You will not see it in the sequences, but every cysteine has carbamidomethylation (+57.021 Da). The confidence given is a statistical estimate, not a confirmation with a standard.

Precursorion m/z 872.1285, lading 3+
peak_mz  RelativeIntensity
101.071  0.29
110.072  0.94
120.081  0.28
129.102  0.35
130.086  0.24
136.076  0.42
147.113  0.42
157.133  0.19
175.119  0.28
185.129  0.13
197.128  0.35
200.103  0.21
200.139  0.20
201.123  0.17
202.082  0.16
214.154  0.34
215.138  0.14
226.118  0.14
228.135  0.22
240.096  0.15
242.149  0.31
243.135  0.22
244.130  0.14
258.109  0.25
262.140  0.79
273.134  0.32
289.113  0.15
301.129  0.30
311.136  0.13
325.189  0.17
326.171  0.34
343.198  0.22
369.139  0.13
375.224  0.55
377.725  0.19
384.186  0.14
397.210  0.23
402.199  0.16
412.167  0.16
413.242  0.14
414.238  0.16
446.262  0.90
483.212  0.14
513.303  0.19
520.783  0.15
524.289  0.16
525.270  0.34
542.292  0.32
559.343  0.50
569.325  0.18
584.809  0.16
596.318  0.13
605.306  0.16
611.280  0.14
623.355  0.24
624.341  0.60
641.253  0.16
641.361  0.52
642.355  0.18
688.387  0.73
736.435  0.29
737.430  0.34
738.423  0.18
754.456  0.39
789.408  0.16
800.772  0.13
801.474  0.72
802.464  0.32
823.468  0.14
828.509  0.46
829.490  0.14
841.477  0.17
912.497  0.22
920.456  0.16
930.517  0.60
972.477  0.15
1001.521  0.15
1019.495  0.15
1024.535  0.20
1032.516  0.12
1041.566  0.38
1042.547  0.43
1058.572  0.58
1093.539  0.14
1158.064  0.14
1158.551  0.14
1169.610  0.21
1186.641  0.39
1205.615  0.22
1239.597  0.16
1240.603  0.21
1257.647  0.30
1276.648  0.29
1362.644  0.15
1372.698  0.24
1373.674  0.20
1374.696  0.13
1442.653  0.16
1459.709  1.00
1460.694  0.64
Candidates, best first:
1) QLTAQVLSSNLSDAQQEIELALDK [90%]
Modified residues: none; Precursor mass error: +5.3 ppm; Share of listed intensity explained: 65%; Cleavages seen: 21 of 23; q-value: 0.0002; Source protein: Uncharacterized protein (VC_1492, Q9KRZ1); Observed mass: 2613.364 Da; Residues whose order the peaks leave open: Q1-L2, S9-N10
Fragment assignments: 147.113 (y1), 262.140 (y2), 375.224 (y3), 446.262 (y4), 559.343 (y5), 688.387 (y6), 801.474 (y7), 930.517 (y8), 1058.572 (y9), 1186.641 (y10), 1257.647 (y11), 1372.698 (y12), 1459.709 (y13), 242.149 (b2), 343.198 (b3), 414.238 (b4), 542.292 (b5), 641.361 (b6), 754.456 (b7), 841.477 (b8), 1042.547 (b10), 129.102 (y1-H2O), 130.086 (y1-NH3), 244.130 (y2-H2O), 912.497 (y8-H2O), 520.783 (y9-H2O^2), 1169.610 (y10-NH3), 584.809 (y10-H2O^2), 325.189 (b3-H2O), 326.171 (b3-NH3), 397.210 (b4-NH3), 524.289 (b5-H2O), 525.270 (b5-NH3), 623.355 (b6-H2O), 624.341 (b6-NH3), 736.435 (b7-H2O), 737.430 (b7-NH3), 823.468 (b8-H2O), 1024.535 (b10-H2O), 101.071 (a1), 214.154 (a2), 157.133 (internal-LA-CO), 185.129 (internal-LA), 197.128 (internal-LT-H2O), 200.103 (internal-AQ), 200.139 (internal-QV-CO), 201.123 (internal-LS), 202.082 (internal-SN), 215.138 (internal-LT), 228.135 (internal-QV), 240.096 (internal-QE-H2O), 243.135 (internal-EI), 258.109 (internal-QE), 289.113 (internal-SSN), 402.199 (internal-LSSN), 413.242 (internal-LALD)

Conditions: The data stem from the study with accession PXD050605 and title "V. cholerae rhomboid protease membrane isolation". This one is from Vibrio cholerae O1 biovar El Tor str. N16961. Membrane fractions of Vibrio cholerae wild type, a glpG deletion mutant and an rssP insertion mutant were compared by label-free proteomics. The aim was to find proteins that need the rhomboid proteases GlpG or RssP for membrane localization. Peptides were generated by digestion with trypsin. The mass spectrometer was Orbitrap Fusion Lumos.